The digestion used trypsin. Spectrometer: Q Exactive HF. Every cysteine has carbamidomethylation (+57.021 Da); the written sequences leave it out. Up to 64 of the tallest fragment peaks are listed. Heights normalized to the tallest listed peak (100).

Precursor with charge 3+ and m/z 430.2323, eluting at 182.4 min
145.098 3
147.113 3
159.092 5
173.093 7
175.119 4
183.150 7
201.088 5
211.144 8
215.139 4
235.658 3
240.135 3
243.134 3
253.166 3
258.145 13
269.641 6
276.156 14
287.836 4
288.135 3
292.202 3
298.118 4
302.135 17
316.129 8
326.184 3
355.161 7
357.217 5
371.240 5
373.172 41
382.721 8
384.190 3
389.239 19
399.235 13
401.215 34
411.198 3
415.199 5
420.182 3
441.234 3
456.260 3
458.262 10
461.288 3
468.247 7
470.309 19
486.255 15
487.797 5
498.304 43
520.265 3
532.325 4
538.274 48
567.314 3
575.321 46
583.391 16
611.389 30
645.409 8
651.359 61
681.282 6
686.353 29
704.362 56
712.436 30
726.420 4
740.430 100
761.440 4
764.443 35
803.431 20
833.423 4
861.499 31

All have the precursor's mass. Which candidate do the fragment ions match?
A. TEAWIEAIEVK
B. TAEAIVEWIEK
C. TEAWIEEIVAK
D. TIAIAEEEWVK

Pick B, TAEAIVEWIEK. Ion matches (b and y): 2 for A, 10 for B, 2 for C and 2 for D.

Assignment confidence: firm
Matched peaks: 704.36 [y5]; 575.32 [y4]; 373.17 [b4]; 686.35 [y5-H2O]; 803.43 [y6]; 389.24 [y3]; 302.14 [b3]; 486.26 [b5]; 276.16 [y2]; 258.15 [y2-H2O]; 458.26 [a5]; 468.25 [b5-H2O]; 355.16 [b4-H2O]; 173.09 [b2]; 415.20 [VEW internal]; 159.09 [immonium W]; 145.10 [a2]; 147.11 [y1]; 567.31 [b6-H2O]
Further peaks fit a co-eluting peptide: LREVLELPLLHPER, 4+, precursor 429.26. Ions: 175.12 [y1]; 399.24 [b3]; 401.22 [y3]; 498.30 [b4]; 538.27 [y4]; 611.39 [b5]; 651.36 [y5]; 740.43 [b6]; 764.44 [y6]; 861.50 [y7]